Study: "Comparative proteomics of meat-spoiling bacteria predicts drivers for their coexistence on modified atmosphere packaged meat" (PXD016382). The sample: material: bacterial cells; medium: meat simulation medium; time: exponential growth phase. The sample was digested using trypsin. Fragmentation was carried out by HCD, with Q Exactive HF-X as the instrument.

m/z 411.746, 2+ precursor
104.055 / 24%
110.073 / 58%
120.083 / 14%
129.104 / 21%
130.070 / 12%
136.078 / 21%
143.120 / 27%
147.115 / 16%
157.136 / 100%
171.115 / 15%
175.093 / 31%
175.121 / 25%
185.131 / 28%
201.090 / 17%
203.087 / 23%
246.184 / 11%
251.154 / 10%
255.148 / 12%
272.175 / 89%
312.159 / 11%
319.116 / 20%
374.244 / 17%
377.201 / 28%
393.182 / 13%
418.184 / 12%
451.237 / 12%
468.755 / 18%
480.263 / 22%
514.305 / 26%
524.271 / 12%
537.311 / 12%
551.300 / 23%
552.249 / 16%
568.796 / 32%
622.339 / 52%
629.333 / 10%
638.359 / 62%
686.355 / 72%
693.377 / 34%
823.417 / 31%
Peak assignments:
129.104 y1-H2O
136.078 Imm-Y
147.115 y1
157.136 a2
185.131 b2
246.184 y2
374.244 y4
393.182 int. TYGA
537.311 y5
638.359 y6
Candidate sequences:
1) AITYGAVK: 99%
Modifications: none
Molecular formula: C38H63N9O11
Calculated monoisotopic mass: 821.4647 Da
Matched intensity: 28%
Cleavages seen: 5 of 7
Order not shown by the fragments: A1-I2, G5-A6
Further peaks fit a co-eluting peptide: VAEIHGDIEPR, 3+, precursor 412.56. Ions: b2 171.115, y1 175.121, y2 272.175, y4 514.305, y5 629.333, y6 686.355, y7 823.417